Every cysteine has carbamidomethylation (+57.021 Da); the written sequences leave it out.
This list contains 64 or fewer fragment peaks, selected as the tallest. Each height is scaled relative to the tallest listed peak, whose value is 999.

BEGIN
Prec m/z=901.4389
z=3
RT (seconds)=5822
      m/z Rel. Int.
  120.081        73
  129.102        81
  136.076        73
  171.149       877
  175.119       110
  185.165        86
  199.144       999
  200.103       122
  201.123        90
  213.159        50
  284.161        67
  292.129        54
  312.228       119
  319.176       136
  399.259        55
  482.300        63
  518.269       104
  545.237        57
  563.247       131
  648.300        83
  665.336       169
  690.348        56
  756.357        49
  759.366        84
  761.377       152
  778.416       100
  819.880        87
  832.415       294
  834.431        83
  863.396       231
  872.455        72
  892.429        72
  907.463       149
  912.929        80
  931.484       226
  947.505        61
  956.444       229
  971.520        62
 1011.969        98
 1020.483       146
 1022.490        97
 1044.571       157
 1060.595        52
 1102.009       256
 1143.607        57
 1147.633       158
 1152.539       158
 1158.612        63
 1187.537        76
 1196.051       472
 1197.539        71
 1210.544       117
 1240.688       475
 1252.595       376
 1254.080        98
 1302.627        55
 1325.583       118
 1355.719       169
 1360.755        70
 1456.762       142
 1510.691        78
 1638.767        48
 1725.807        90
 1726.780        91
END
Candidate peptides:
  VVISTYQSVSGAGKDGMDELFNQTR	99%
Modifications: none
Precursor mass error: -2.5 ppm
Share of listed intensity explained: 62%
Bonds covered: 18 of 24
Observed mass: 2701.295 Da
Residues whose order the peaks leave open: G11-A12, G13-K14, G16-M17, N22-T24
Marked peaks: F immonium (120.081) | Y immonium (136.076) | a2 (171.149) | y1 (175.119) | internal-VI-CO (185.165) | b2 (199.144) | internal-IS (201.123) | internal-VI (213.159) | internal-YQ (292.129) | b3 (312.228) | b4 (399.259) | b5-H2O (482.300) | y4 (518.269) | y5 (665.336) | y6 (778.416) | y15(2+) (819.880) | y16(2+) (863.396) | y7 (907.463) | y17(2+) (912.929) | y18(2+) (956.444) | y19-NH3(2+) (1011.969) | y19(2+) (1020.483) | y8 (1022.490) | y20(2+) (1102.009) | y21(2+) (1152.539) | y22-NH3(2+) (1187.537) | y22(2+) (1196.051) | y10 (1210.544) | y23(2+) (1252.595) | y11 (1325.583) | y13 (1510.691) | y15 (1638.767)
Probable second peptide in the scan: AAGFTDPVLVAANDGVGTK [z=2] - b3 (200.103) | b6 (563.247) | b8 (759.366) | y8 (761.377) | y9 (832.415) | b9 (872.455) | y10 (931.484) | b10 (971.520) | y11 (1044.571) | y13 (1240.688) | y14 (1355.719) | y15 (1456.762)

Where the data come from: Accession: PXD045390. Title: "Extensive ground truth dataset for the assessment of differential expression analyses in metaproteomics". FASP (pure cultures, matrix 1) or S-Trap (matrices 2, 3) lysis and tryptic digestion, C18 desalting; peptides mixed at defined ratios; 1 µg on 75 cm C18 nanoLC, 140 min gradient, Orbitrap Exploris 480 DDA top15. Digestion: trypsin. The instrument was Orbitrap Exploris 480, and the fragmentation method was HCD.